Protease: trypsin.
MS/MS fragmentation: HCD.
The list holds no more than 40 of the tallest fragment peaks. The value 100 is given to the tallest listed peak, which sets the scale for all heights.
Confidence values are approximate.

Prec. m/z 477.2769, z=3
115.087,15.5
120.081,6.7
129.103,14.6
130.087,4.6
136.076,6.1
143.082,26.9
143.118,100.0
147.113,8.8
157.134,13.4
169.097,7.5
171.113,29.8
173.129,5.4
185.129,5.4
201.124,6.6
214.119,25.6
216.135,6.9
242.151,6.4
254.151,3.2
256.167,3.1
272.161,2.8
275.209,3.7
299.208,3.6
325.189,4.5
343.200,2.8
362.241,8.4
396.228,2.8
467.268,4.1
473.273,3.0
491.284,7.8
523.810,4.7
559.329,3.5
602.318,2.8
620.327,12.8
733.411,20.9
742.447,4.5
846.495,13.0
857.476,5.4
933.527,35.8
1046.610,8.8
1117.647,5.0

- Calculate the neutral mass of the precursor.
  1428.809 Da [(m/z − 1.00728) × 3].

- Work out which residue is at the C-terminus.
  That is lysine (K).

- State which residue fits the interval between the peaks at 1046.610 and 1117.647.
  Observed 71.037, residue mass 71.037, matched to alanine (A).

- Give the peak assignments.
  y1	147.113
y2	275.209
y3	362.241
y4	491.284
y5	620.327
y6	733.411
y7	846.495
y8	933.527
y8²⁺	467.268
y9	1046.610
y9²⁺	523.810
y10	1117.647
y10²⁺	559.329
b2	171.113
b3	242.151
y1-H2O	129.103
y1-NH3	130.087
y4-H2O	473.273
y5-H2O	602.318
a2	143.118
internal AA-CO	115.087
internal AA	143.082
internal LA-CO	157.134
internal LS-CO	173.129
internal LA	185.129
internal LS	201.124
internal AAA	214.119
internal SK	216.135
internal ALS-H2O	254.151
internal LAA	256.167
internal ALS	272.161
internal AALS	343.200

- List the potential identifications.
  GLAAALSLLEESKK
Match confidence: 90%